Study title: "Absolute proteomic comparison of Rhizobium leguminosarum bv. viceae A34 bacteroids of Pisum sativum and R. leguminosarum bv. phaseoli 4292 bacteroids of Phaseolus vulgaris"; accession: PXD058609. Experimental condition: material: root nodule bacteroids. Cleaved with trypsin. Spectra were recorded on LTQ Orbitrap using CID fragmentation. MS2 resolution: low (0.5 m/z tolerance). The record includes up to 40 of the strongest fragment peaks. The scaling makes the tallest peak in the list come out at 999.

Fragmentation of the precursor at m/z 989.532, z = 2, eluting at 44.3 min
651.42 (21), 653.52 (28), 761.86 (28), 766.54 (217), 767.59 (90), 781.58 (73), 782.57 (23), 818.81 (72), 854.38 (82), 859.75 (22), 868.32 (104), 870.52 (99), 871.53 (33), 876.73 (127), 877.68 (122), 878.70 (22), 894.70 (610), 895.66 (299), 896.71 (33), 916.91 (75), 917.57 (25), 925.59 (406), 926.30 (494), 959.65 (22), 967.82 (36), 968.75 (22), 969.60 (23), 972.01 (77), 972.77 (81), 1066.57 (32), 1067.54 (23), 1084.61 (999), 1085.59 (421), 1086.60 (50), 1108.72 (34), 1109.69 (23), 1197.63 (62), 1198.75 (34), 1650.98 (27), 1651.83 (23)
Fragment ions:
m/z 781.58: y7
m/z 894.70: y8
m/z 1108.72: y10
m/z 1650.98: y16
m/z 870.52: b9
m/z 969.60: b10
m/z 1084.61: b11
m/z 1197.63: b12
m/z 868.32: b17²⁺
m/z 876.73: y8-H2O
m/z 653.52: b7-NH3
m/z 1066.57: b11-H2O
m/z 782.57: y7 iso1
m/z 871.53: b9 iso1
m/z 895.66: y8 iso1
m/z 1085.59: b11 iso1
m/z 1109.69: y10 iso1
m/z 1198.75: b12 iso1
m/z 1651.83: y16 iso1
Possible identities:
- GRNPSTGAEVDIPARNVPK	near certain, 99%
Chemical formula: C83H140N28O28 | Explained intensity: 60% | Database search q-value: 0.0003 | Observed mass: 1977.049 Da | Residues whose order the peaks leave open: G1-N3, P4-E9, P13-V17, P18-K19